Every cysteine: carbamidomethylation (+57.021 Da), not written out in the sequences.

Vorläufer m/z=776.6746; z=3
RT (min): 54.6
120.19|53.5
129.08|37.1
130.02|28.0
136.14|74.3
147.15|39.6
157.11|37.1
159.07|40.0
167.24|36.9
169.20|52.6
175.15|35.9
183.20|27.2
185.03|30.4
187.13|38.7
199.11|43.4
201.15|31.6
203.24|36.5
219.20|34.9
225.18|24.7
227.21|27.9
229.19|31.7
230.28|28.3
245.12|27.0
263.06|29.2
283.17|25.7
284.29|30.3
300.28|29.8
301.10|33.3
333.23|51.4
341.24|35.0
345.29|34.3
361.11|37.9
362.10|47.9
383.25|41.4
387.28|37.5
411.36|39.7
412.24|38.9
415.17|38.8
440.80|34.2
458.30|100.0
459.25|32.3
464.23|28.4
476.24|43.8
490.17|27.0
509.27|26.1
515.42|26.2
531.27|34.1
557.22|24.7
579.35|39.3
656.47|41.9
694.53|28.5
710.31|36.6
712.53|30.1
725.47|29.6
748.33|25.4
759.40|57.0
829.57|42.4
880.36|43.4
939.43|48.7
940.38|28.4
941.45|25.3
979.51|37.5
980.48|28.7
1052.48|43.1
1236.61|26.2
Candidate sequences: {"MNDAFDGNNLALLNDDMMWK": "very strong, 99%"}
Modifications: none
Chemical formula: C99H150N26O33S3
Matched intensity: 27%
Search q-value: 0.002
Neutral mass: 2327.002 Da
Stretches of unproven order: M1-D3, A4-F5, D6-N9, A11-L12, N14-D15, D16-M17
Peak annotations:
ion	m/z
imm F	120.19
y1	147.15
imm W	159.07
y2++	167.24
y2	333.23
b3	361.11
b4-NH3	415.17
y3	464.23
b9++	490.17
b5	579.35
y5	710.31
y7	939.43
y7 M+1	940.38
b9	979.51
b9 M+1	980.48
y8	1052.48
y10	1236.61

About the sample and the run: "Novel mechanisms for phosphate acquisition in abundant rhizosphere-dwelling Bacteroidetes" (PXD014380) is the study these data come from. Organism(s): Flavobacterium sp. 316. Cultures in Minimal A medium (glucose) with 1.4 mM or 50 µM KH2PO4, harvested mid-exponential (~18 h); tryptic peptides, nanoLC reversed phase C18 (PepMap), Orbitrap Fusion, HCD with ion trap MS2, label-free quantification (MaxQuant). Sample conditions: strain: DSM2064 (UW101); treatment: phosphate replete; dose: 1.4 mM KH2PO4; medium: Minimal A medium with glucose. The proteins underwent trypsin digestion. Which instrument? Orbitrap Fusion ETD. Fragments were measured at unit resolution, so match them within 0.5 m/z.